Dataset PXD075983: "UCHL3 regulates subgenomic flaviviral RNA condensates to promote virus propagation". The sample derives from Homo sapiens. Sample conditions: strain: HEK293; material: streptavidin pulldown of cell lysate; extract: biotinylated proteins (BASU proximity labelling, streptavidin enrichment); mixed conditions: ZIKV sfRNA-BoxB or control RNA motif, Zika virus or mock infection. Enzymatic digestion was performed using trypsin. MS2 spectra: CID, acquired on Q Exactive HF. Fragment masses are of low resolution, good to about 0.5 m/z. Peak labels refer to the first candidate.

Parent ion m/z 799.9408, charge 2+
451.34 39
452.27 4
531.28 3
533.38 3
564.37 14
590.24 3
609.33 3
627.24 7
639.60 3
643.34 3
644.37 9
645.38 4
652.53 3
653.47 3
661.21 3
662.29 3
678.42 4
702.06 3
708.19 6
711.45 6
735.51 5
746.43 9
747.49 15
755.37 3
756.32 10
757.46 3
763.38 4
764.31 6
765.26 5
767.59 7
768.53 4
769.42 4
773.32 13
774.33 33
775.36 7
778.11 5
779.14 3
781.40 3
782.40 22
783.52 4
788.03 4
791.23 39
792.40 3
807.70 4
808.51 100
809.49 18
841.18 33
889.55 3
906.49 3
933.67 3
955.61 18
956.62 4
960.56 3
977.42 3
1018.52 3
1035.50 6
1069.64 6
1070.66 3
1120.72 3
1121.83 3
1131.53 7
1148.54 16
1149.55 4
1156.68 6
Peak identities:
- 451.34: y1+
- 452.27: y1+ M+1
- 564.37: y2+
- 627.24: b6-NH3+
- 644.37: b6+
- 645.38: b6+ M+1
- 711.45: y3+
- 763.38: a7+
- 773.32: b7-H2O+
- 774.33: b7-NH3+
- 775.36: b7-NH3+ M+1
- 791.23: precursor-H2O++
- 808.51: y4+
- 809.49: y4+ M+1
- 955.61: y5+
- 956.62: y5+ M+1
- 1018.52: b9-NH3+
- 1035.50: b9+
- 1069.64: y6+
- 1070.66: y6+ M+1
- 1131.53: b10-NH3+
- 1148.54: b10+
- 1149.55: b10+ M+1
- 1156.68: y7+
Likeliest peptide: IAEESNFPFIK(tmtpro)
Confidence in the match: firm
Modifications: a TMTpro tag on K11 | Mass error: -0.4 ppm | Matched intensity: 63% | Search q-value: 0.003 | Source protein: Vesicle-fusing ATPase (NSF, P46459) | Location: 556-566 | Organism: Homo sapiens | Precursor neutral mass: 1597.867 Da | Stretches of unproven order: I1-E4